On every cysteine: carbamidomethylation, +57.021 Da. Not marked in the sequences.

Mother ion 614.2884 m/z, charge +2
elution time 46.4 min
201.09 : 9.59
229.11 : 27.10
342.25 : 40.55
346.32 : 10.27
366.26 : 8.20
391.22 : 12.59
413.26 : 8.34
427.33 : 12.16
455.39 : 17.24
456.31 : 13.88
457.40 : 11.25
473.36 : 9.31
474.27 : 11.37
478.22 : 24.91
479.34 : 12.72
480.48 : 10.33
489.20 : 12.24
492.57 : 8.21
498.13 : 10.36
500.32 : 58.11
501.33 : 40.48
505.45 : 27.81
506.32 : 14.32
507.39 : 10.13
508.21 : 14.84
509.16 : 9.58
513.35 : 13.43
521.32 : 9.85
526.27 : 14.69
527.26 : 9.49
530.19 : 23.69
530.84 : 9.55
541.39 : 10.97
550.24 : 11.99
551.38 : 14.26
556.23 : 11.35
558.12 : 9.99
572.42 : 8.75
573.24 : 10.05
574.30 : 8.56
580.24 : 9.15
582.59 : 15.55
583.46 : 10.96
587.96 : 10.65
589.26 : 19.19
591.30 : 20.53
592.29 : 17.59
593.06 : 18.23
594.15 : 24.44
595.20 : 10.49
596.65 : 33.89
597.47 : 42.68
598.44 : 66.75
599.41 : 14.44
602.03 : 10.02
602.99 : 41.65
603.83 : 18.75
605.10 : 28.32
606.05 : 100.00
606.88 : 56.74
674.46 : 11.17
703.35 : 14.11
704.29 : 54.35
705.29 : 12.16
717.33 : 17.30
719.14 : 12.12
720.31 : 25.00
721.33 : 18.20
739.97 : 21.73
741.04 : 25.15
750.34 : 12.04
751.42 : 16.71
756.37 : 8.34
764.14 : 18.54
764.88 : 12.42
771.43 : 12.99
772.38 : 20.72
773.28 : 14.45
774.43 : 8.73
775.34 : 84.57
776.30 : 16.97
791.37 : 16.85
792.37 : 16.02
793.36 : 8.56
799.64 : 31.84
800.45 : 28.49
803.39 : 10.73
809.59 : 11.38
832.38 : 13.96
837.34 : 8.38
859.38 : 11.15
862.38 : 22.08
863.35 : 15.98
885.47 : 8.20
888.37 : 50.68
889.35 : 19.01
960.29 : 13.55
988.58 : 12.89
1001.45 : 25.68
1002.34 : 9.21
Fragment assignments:
201.09 → b2-18
366.26 → b3
391.22 → y3
478.22 → y4
508.21 → b5
591.30 → y5
720.31 → y6
750.34 → b7
791.37 → y7
837.34 → b8
862.38 → y8
Assignment: FAM[Oxidation]AAELSSER (fairly confident)
Modifications: oxidation on M3; Precursor error: +1.7 ppm; Matched intensity: 9%; Bond coverage: 6 of 10

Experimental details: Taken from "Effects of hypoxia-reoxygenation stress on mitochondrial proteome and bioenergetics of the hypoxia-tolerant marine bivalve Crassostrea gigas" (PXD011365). Sample organism: Magallana gigas. Sample conditions: material: gill mitochondria; extract: phosphoprotein-enriched mitochondrial proteins. For digestion, trypsin was used. Precursor fragmentation: CID. Fragment masses are of low resolution, good to about 0.5 m/z.